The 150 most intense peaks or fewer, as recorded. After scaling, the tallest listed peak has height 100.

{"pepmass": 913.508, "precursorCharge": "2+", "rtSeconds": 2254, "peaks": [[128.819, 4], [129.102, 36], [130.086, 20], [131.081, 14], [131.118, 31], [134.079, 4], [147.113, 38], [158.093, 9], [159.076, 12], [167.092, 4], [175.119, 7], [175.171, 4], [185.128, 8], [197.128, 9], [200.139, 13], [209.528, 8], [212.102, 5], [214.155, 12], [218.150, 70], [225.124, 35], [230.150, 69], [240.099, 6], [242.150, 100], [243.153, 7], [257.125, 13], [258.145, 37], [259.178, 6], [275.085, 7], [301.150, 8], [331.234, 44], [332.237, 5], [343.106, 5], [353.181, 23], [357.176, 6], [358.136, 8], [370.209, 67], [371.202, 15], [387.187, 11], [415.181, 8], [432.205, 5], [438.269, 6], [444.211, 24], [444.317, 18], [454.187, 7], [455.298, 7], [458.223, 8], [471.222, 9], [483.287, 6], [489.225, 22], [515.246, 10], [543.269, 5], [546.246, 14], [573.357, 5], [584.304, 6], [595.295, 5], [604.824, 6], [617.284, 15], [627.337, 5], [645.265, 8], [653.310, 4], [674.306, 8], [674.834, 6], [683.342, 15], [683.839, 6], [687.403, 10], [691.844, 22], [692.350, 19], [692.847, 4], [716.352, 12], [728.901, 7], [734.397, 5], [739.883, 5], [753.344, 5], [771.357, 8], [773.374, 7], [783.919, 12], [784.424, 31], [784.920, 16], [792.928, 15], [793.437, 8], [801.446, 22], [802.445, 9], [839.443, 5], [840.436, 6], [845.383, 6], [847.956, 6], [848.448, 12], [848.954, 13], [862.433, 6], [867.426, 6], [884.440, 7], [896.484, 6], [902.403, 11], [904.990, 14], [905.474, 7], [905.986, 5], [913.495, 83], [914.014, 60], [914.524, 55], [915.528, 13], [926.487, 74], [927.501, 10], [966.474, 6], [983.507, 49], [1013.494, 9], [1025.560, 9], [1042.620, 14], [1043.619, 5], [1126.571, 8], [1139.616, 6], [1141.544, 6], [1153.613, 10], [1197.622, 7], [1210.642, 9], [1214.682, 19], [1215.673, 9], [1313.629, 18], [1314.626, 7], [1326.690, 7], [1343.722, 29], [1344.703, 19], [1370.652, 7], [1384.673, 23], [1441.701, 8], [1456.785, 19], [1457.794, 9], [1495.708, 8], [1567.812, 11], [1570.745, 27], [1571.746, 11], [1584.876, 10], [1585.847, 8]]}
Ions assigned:
- 129.10: y1-H2O
- 130.09: y1-NH3
- 147.11: y1
- 185.13: internal LA
- 200.14: y2-H2O
- 214.16: a2
- 218.15: y2
- 225.12: b2-NH3
- 242.15: b2
- 243.15: b2 isotope
- 257.13: internal QQ
- 301.15: internal D(cam)K
- 331.23: y3
- 332.24: y3 isotope
- 353.18: b3-NH3
- 357.18: internal NEL
- 358.14: internal NNE
- 370.21: b3
- 415.18: internal LED(cam)
- 444.32: y4
- 455.30: a4
- 471.22: internal LNNE
- 483.29: b4
- 573.36: y5
- 627.34: b10 2+
- 683.34: b11-NH3 2+
- 683.84: b11-NH3 2+ isotope
- 687.40: y6
- 691.84: b11 2+
- 692.35: b11 2+ isotope
- 692.85: b11 2+ 2nd isotope
- 728.90: y12 2+
- 739.88: b12-NH3 2+
- 783.92: y13-H2O 2+
- 784.42: y7-NH3
- 792.93: y13 2+
- 793.44: y13 2+ isotope
- 801.45: y7
- 802.45: y7 isotope
- 840.44: b14 2+
- 847.96: y14-H2O 2+
- 848.45: y14-NH3 2+
- 848.95: y14-NH3 2+ isotope
- 904.99: prec-NH3 2+
- 1025.56: b8
- 1042.62: y9
- 1043.62: y9 isotope
- 1139.62: b9
- 1214.68: y10
- 1326.69: y11-NH3
- 1343.72: y11
- 1456.79: y12
- 1457.79: y12 isotope
- 1567.81: y13-NH3
- 1584.88: y13
Leading candidate: LQQLED(cam)KLNNELLAK
Confidence: high, 85%
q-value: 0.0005
Source protein: Alpha-1-antiproteinase (SERPINA1, P34955)
Measured neutral mass: 1825.001 Da
Order not fixed by the main ion series: L1-Q2, K7-L8

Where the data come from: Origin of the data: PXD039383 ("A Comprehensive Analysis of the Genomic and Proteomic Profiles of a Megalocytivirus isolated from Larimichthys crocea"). Source species: Megalocytivirus sp. Experimental condition: strain: FD201807; material: supernatant of virus-infected cells; genome: OQ475017. Protease: trypsin. Mass spectrometer: Q Exactive HF. Fragmentation method: HCD.